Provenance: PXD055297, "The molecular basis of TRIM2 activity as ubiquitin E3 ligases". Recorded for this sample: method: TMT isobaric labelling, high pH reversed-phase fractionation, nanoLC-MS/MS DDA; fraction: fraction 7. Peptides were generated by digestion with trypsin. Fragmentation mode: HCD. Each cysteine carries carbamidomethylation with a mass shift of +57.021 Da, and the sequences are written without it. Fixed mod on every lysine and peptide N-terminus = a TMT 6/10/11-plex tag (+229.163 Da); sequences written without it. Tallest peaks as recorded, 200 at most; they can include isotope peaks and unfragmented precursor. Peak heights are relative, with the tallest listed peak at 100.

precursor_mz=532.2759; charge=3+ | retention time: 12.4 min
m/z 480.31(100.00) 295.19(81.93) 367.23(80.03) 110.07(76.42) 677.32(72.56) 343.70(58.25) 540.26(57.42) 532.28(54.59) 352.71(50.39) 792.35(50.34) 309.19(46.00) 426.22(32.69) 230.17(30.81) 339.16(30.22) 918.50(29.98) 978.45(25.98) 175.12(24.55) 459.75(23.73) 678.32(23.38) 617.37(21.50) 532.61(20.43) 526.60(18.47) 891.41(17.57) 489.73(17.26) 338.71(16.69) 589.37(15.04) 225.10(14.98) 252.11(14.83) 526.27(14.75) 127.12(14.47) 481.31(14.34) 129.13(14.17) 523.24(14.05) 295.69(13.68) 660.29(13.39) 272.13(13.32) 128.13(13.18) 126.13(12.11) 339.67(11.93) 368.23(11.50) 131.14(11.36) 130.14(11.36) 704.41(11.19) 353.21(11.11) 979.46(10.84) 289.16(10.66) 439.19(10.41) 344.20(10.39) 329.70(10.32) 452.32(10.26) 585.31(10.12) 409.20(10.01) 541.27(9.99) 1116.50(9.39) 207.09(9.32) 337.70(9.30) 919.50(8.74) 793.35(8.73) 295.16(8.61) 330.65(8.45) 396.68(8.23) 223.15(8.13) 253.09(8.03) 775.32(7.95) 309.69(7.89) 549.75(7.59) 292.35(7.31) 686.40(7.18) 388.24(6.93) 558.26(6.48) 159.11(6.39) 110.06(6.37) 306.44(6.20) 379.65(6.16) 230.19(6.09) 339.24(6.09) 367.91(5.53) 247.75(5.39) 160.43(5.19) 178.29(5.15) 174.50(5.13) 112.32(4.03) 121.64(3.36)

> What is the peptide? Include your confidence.
HLHSVDHNHNR - very strong, 99%

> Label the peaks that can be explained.
110.07,immonium H
126.13,tag reporter
127.12,tag reporter
128.13,tag reporter
129.13,tag reporter
130.14,tag reporter
131.14,tag reporter
175.12,y(1)+
207.09,internal HS-H2O
225.10,internal HS
230.17,whole tag
252.11,internal HN
253.09,internal DH
272.13,y(2)-NH3+
289.16,y(2)+
309.19,b(3)++
309.69,b(3)++ M+1
330.65,y(5)-NH3++
339.16,y(5)++
339.24,a(1)+
339.67,y(5)++ M+1
343.70,b(4)-H2O++
344.20,b(4)-H2O++ M+1
352.71,b(4)++
353.21,b(4)++ M+1
367.23,b(1)+
368.23,b(1)+ M+1
396.68,y(6)++
409.20,y(3)-NH3+
426.22,y(3)+
439.19,internal HSVD
452.32,a(2)+
459.75,b(6)++
480.31,b(2)+
481.31,b(2)+ M+1
489.73,y(8)++
523.24,y(4)-NH3+
526.27,p-H2O+++
526.60,p-NH3+++
532.28,p+++
532.61,p+++ M+1
540.26,y(4)+
541.27,y(4)+ M+1
549.75,y(9)-NH3++
558.26,y(9)++
585.31,b(8)++
589.37,a(3)+
617.37,b(3)+
660.29,y(5)-NH3+
677.32,y(5)+
678.32,y(5)+ M+1
704.41,b(4)+
775.32,y(6)-NH3+
792.35,y(6)+
793.35,y(6)+ M+1
891.41,y(7)+
918.50,b(6)+
919.50,b(6)+ M+1
978.45,y(8)+
979.46,y(8)+ M+1

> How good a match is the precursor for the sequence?
Since the calculated m/z is 532.2765, the error works out to -1.1 ppm.

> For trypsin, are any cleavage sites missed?
No missed cleavages.

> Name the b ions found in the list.
b1, b2, b3, b4, b6 and b8.

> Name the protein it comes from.
A-kinase anchor protein 8 (AKAP8, O43823, Homo sapiens), residues 498 to 508; it is shared, with other genes numbering 1.